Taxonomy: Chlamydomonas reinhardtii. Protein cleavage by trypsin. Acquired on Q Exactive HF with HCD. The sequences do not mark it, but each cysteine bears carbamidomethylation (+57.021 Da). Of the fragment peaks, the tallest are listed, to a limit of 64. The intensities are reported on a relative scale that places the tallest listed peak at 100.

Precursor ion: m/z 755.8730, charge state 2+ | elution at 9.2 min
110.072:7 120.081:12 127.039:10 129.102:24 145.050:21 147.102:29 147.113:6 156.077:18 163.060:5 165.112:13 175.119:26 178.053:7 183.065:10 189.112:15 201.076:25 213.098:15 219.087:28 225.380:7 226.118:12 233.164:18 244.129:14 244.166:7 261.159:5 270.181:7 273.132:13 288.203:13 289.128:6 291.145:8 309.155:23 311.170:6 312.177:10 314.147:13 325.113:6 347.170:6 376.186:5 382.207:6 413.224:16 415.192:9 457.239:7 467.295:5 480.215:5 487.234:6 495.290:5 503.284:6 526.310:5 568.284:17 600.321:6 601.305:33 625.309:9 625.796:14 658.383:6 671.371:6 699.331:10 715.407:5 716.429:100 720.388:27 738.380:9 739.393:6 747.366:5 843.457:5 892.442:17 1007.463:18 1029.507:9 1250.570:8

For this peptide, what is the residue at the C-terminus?
Arginine, symbol R.

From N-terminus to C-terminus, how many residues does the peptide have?
Peptide length = 13 residues.

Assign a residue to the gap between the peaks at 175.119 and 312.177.
The spacing of 137.058 matches histidine (H), whose residue mass is 137.059.

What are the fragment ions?
y1 = 175.119, y2 = 312.177, y3 = 413.224, y4 = 526.310, y6 = 720.388, y8 = 892.442, y9 = 1007.463, y10^2 = 568.284, y11^2 = 625.796, y12^2 = 699.331, b2 = 261.159, b3 = 376.186, a2 = 233.164, prec-NH3^2 = 747.366, immonium H = 110.072, immonium F = 120.081

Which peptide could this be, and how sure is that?
LFDKDGN(deam)GHITHR
Match probability: 0.98

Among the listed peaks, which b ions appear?
b2 and b3.

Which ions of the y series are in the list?
y1, y2, y3, y4, y6, y8, y9, y10, y11 and y12.

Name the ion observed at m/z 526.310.
The ion at m/z 526.310 is y4, corresponding to the last 4 residues (ITHR), charge 1+.

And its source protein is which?
EF-hand domain-containing protein (CHLRE_03g178350v5, A0A2K3DXK0), residues 26 to 38.